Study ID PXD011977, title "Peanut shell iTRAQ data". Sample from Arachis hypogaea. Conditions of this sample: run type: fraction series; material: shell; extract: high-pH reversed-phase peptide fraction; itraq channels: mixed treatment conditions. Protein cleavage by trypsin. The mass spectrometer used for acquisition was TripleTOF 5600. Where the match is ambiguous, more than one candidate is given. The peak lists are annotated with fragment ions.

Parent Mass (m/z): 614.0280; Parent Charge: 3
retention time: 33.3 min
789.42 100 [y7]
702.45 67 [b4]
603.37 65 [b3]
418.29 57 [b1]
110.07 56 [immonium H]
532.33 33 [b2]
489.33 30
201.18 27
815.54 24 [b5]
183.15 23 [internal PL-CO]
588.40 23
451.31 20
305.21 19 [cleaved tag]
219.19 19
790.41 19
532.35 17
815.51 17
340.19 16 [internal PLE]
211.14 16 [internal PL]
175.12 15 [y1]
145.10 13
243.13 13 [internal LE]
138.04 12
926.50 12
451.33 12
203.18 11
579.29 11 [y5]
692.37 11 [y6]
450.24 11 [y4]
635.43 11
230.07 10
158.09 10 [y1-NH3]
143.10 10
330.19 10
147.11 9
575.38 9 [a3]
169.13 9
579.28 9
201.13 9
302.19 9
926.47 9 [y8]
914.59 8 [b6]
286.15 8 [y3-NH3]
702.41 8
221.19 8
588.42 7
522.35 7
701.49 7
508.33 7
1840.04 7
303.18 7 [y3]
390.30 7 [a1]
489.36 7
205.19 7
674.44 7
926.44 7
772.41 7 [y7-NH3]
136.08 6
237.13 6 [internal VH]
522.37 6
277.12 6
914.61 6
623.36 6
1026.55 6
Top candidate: [+304.2054]-INAVIVHPLEFAGR [99%]
Molecular formula: C78[13C]7H138N23[15N]O21 | Monoisotopic mass: 1839.0674 Da | Precursor error: -2.8 ppm | Explained intensity: 59% | Backbone bonds with an ion: 12 of 13 | From protein: Xaa-Pro aminopeptidase P (Ahy_B05g079414, A0A444Z9S5) | Protein positions: 153-166 | Neutral mass: 1839.062 Da | Stretches of unproven order: A12-G13